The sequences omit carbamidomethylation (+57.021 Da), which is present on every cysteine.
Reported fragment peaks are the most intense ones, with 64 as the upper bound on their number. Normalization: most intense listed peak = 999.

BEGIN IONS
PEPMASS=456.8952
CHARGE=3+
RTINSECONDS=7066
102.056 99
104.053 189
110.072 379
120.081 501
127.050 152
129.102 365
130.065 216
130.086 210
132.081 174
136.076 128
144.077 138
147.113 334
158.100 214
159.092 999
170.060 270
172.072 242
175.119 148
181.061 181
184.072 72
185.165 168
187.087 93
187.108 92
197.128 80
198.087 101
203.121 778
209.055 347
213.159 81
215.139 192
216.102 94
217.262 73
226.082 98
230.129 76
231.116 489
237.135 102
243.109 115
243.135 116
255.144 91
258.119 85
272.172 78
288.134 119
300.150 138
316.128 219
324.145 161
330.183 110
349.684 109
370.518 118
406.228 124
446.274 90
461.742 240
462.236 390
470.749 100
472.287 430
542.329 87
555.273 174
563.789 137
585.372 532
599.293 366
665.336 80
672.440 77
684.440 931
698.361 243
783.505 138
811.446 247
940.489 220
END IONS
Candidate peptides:
* NGAWEIVHWEK - 0.99
Modified residues: none; Elemental formula: C64H89N17O17; Mass error: +1.1 ppm; Share of listed intensity explained: 39%; Protein's organism: Homo sapiens; Precursor neutral mass: 1367.664 Da
Fragment matches:
147.113,y1 +K
462.236,y3 +WE
599.293,y4 +H
300.150,y4++
698.361,y5 +V
349.684,y5++
811.446,y6 +I
406.228,y6++
940.489,y7 +E
470.749,y7++
563.789,y8++ +W
172.072,b2 +NG
243.109,b3 +A
129.102,y1-H2O
130.086,y1-NH3
461.742,y7-H2O++
555.273,y8-NH3++
226.082,b3-NH3
144.077,a2
102.056,Imm-E
110.072,Imm-H
159.092,Imm-W
Likely also present: MVVLSLPR/2 at m/z 457.78, with y1 175.119, b2 231.116, y2 272.172, b3 330.183, y4 472.287, y5 585.372, y6 684.440, y7 783.505

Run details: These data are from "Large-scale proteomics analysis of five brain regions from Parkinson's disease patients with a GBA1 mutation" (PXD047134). This sample is of Homo sapiens origin. Recorded for this sample: material: brain tissue; clinical group: idiopathic Parkinson's disease. The protease used was trypsin. Instrument used: Q Exactive HF. Fragmentation used: HCD.